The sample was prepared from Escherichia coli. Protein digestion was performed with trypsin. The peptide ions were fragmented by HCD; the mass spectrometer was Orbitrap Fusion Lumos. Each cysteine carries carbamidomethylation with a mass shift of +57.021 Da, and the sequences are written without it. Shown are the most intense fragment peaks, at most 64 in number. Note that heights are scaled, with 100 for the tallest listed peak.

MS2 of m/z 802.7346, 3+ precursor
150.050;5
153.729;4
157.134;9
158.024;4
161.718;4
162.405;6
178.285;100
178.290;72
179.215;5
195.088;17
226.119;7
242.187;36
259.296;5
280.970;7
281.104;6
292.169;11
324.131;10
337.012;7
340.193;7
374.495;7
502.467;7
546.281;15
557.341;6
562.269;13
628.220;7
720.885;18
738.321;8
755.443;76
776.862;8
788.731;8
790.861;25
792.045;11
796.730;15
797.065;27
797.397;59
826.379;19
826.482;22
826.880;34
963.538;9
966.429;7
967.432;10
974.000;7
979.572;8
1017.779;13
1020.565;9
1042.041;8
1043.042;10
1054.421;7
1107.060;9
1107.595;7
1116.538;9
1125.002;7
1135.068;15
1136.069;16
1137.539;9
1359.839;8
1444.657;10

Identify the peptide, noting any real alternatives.
#1 HGETQANIDGLYSGHAPTPLTAR [0.99]

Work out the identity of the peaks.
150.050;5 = ?
153.729;4 = ?
157.134;9 = ?
158.024;4 = ?
161.718;4 = ?
162.405;6 = ?
178.285;100 = ?
178.290;72 = ?
179.215;5 = ?
195.088;17 = b2+
226.119;7 = ?
242.187;36 = ?
259.296;5 = ?
280.970;7 = ?
281.104;6 = ?
292.169;11 = ?
324.131;10 = b3+
337.012;7 = ?
340.193;7 = ?
374.495;7 = ?
502.467;7 = ?
546.281;15 = ?
557.341;6 = y5+
562.269;13 = ?
628.220;7 = ?
720.885;18 = y14++
738.321;8 = b7+
755.443;76 = y7+
776.862;8 = ?
788.731;8 = ?
790.861;25 = b15++
792.045;11 = ?
796.730;15 = parent-H2O+++
797.065;27 = parent-NH3+++
797.397;59 = parent-NH3+++ M+1
826.379;19 = b16++
826.482;22 = y8+
826.880;34 = b16++ M+1
963.538;9 = y9+
966.429;7 = b9+
967.432;10 = ?
974.000;7 = ?
979.572;8 = ?
1017.779;13 = ?
1020.565;9 = y10+
1042.041;8 = y20++
1043.042;10 = ?
1054.421;7 = ?
1107.060;9 = ?
1107.595;7 = y11+
1116.538;9 = b22++
1125.002;7 = ?
1135.068;15 = y22++
1136.069;16 = ?
1137.539;9 = ?
1359.839;8 = ?
1444.657;10 = ?

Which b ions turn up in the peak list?
b2, b3, b7, b9, b15, b16 and b22.

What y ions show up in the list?
y5, y7, y8, y9, y10, y11, y14, y20 and y22.